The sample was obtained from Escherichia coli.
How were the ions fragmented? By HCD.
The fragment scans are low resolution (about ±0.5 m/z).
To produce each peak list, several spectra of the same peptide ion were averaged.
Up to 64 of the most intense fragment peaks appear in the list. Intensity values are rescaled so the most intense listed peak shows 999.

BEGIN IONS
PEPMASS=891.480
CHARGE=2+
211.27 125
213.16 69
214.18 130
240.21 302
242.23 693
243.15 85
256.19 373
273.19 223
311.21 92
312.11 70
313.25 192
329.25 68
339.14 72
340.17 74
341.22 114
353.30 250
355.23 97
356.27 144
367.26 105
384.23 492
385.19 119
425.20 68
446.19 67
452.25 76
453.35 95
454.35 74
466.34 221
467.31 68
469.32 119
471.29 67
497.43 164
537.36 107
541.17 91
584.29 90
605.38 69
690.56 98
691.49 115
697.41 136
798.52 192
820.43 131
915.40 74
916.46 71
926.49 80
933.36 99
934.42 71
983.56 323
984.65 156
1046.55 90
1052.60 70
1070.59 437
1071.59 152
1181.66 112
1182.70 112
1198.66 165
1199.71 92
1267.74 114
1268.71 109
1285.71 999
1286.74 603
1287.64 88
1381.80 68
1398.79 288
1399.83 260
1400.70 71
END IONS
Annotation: 353.30 is y3, 466.34 is y4, 537.36 is y5, 697.41 is y6, 798.52 is y7, 926.49 is y8, 983.56 is y9, 1070.59 is y10, 1198.66 is y11, 1285.71 is y12, 1398.79 is y13, 820.43 is y15²⁺, 256.19 is b3, 384.23 is b4, 497.43 is b5, 584.29 is b6, 1052.60 is y10-H2O, 1181.66 is y11-NH3, 1267.74 is y12-H2O, 1381.80 is y13-NH3, 367.26 is b4-NH3, 356.27 is a4, 469.32 is a5, 385.19 is b4+i, 467.31 is y4+i, 1071.59 is y10+i, 1199.71 is y11+i, 1268.71 is y12-H2O+i, 1286.74 is y12+i, 1399.83 is y13+i
Best candidate: AALQISQSGQTC(cam)ALL(+6)SK (99%)
Chemical formula: C68[13C]6H130N22O26S
Calculated monoisotopic mass: 1780.9449 Da
Intensity explained: 62%
Cleavages seen: 13 of 16
Taxon: Escherichia coli